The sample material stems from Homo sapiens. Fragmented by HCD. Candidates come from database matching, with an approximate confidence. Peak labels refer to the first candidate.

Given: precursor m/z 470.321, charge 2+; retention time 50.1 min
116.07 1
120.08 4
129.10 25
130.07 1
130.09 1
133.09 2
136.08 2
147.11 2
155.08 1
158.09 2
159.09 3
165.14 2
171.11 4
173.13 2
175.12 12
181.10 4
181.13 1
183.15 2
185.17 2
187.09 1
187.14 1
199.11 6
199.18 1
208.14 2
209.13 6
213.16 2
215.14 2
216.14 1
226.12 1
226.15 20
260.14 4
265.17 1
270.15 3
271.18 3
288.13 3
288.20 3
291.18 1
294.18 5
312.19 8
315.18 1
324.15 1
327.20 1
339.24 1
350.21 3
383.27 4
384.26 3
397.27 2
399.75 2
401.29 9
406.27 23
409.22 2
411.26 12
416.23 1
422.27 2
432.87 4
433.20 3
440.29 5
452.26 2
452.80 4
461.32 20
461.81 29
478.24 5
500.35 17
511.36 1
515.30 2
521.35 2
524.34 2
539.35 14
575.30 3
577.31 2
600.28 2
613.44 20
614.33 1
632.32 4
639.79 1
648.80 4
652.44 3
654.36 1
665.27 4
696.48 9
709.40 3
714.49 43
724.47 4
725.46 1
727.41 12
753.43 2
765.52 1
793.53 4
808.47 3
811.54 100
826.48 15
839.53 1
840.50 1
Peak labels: 175.12 (y1) | 288.20 (y2) | 401.29 (y3) | 500.35 (y4) | 613.44 (y5) | 714.49 (y6) | 811.54 (y7) | 406.27 (y7 2+) | 226.15 (b2) | 327.20 (b3) | 440.29 (b4) | 539.35 (b5) | 652.44 (b6) | 765.52 (b7) | 383.27 (b7 2+) | 158.09 (y1-NH3) | 271.18 (y2-NH3) | 384.26 (y3-NH3) | 696.48 (y6-H2O) | 793.53 (y7-H2O) | 397.27 (y7-H2O 2+) | 208.14 (b2-H2O) | 209.13 (b2-NH3) | 422.27 (b4-H2O) | 521.35 (b5-H2O) | 511.36 (a5) | 461.32 (prec-H2O 2+) | 461.81 (prec-NH3 2+) | 171.11 (internal-PT-CO) | 181.10 (internal-PT-H2O) | 185.17 (internal-LV-CO) | 187.14 (internal-TL-CO) | 199.11 (internal-PT) | 213.16 (internal-LV) | 215.14 (internal-TL) | 294.18 (internal-PTL-H2O) | 312.19 (internal-PTL) | 411.26 (internal-PTLV) | 524.34 (internal-PTLVI)
Potential peptides:
1. KPTLVILR: 99%
Calculated mass: 938.6277 Da
Share of listed intensity explained: 72%
Cleavages seen: 7 of 7
Measured neutral mass: 938.627 Da
Order not fixed by the main ion series: none